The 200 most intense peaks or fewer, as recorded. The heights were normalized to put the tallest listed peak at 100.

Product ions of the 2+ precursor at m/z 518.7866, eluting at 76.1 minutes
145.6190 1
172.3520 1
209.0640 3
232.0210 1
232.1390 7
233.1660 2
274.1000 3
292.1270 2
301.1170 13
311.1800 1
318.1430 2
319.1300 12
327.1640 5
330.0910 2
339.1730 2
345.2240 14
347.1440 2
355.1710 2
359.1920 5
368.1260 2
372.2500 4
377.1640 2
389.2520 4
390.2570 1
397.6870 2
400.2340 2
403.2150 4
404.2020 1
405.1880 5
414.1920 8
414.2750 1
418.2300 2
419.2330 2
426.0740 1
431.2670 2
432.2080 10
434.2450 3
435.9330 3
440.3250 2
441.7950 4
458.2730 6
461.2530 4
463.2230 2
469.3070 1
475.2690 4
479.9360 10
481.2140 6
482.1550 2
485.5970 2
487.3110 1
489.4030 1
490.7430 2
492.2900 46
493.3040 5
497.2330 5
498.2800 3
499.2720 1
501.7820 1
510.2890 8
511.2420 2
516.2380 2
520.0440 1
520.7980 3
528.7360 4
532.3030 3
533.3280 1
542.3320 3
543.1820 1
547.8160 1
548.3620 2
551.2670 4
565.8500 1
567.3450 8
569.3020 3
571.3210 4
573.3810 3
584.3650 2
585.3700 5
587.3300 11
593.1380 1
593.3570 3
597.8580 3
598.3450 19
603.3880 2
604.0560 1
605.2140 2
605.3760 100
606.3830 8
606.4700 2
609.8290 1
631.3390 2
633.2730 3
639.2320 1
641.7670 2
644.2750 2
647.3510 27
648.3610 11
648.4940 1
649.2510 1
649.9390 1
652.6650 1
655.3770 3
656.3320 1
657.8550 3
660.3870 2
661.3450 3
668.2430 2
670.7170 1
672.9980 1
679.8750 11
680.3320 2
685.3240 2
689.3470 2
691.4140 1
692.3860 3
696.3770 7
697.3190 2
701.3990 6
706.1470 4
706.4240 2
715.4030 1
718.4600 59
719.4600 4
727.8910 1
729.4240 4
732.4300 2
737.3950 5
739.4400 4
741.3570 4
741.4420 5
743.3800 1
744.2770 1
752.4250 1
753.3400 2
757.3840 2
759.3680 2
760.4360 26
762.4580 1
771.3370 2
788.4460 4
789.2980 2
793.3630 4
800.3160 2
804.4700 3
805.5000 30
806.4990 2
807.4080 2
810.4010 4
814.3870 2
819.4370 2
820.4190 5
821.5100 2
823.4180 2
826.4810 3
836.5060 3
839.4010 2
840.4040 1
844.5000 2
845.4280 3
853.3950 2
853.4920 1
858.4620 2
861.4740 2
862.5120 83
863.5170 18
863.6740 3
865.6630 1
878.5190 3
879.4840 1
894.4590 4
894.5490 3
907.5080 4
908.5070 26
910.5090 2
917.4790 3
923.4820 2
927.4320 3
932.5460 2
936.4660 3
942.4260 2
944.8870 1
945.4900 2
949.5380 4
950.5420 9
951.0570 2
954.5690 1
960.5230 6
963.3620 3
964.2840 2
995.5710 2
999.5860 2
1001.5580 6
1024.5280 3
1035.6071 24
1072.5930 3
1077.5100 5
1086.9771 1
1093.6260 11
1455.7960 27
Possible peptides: {"SSGSILFLGR": 0.99}
Modifications: none; Chemical formula: C46H77N13O14; Calculated monoisotopic mass: 1035.5713 Da; Mass error: -12.2 ppm; Share of listed intensity explained: 41%; Bonds covered: 8 of 9; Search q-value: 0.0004; Observed mass: 1035.559 Da; Specificity: one end was not made by the enzyme
Peak labels: 232.1390 -> y2+, 301.1170 -> b4-H2O+, 319.1300 -> b4+, 345.2240 -> y3+, 414.1920 -> b5-H2O+, 431.2670 -> internal-LFLG, 432.2080 -> b5+, 475.2690 -> y9++, 492.2900 -> y4+, 510.2890 -> precursor-NH3++, 605.3760 -> y5+, 606.3830 -> y5+ iso1, 718.4600 -> y6+, 719.4600 -> y6+ iso1, 805.5000 -> y7+, 806.4990 -> y7+ iso1, 844.5000 -> y8-H2O+, 862.5120 -> y8+, 863.5170 -> y8+ iso1, 949.5380 -> y9+

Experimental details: Species: Homo sapiens. Cleaved with trypsin. The peptides were measured on timsTOF Pro 2.